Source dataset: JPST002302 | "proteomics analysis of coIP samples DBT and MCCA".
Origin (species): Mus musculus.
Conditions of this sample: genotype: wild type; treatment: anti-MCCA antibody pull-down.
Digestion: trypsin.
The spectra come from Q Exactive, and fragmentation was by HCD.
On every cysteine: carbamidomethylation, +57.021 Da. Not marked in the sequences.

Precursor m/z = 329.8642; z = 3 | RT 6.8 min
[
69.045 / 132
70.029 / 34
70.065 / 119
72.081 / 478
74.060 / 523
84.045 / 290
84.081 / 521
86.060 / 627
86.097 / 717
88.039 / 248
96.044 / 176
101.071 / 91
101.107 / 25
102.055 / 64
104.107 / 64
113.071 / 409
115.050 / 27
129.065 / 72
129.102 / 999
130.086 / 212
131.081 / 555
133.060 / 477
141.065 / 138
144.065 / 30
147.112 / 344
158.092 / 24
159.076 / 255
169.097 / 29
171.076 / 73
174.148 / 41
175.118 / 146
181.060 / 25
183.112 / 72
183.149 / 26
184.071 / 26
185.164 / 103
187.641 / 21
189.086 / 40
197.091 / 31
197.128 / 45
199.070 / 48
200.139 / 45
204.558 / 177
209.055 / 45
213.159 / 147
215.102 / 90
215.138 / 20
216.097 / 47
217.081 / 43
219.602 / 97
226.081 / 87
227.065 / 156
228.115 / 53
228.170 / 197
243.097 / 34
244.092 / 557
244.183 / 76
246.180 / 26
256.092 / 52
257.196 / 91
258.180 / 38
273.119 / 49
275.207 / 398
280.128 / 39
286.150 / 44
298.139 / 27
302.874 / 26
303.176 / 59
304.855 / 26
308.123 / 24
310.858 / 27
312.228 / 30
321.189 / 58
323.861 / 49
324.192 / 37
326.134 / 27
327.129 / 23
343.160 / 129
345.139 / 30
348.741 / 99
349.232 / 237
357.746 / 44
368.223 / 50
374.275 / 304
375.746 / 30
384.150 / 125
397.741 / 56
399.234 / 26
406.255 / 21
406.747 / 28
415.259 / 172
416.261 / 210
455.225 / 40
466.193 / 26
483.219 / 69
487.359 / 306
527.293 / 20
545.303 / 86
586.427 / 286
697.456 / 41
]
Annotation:
147.112,y1 +K
74.060,y1(2+)
275.207,y2 +K
374.275,y3 +V
187.641,y3(2+)
487.359,y4 +L
244.183,y4(2+)
586.427,y5 +V
357.746,y6(2+) +Q
415.259,y7(2+) +D
310.858,y8(3+) +T
159.076,b2 +GT
129.102,y1-H2O
130.086,y1-NH3
257.196,y2-H2O
258.180,y2-NH3
697.456,y6-NH3
349.232,y6-NH3(2+)
406.255,y7-H2O(2+)
406.747,y7-NH3(2+)
141.065,b2-H2O
256.092,b3-H2O
384.150,b4-H2O
483.219,b5-H2O
131.081,a2
323.861,p-H2O(3+)
324.192,p-NH3(3+)
312.228,int(VLV)
327.129,int(TDQ-H2O)
343.160,int(DQV)
345.139,int(TDQ)
72.081,immonium V
84.045,immonium Q-NH3
84.081,immonium K-NH3
86.097,immonium L/I
88.039,immonium D
101.071,immonium Q
101.107,immonium K
Call: GTDQVLVKK 99%
Chemical formula: C43H78N12O14
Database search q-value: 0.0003
Residues the ladder does not order: none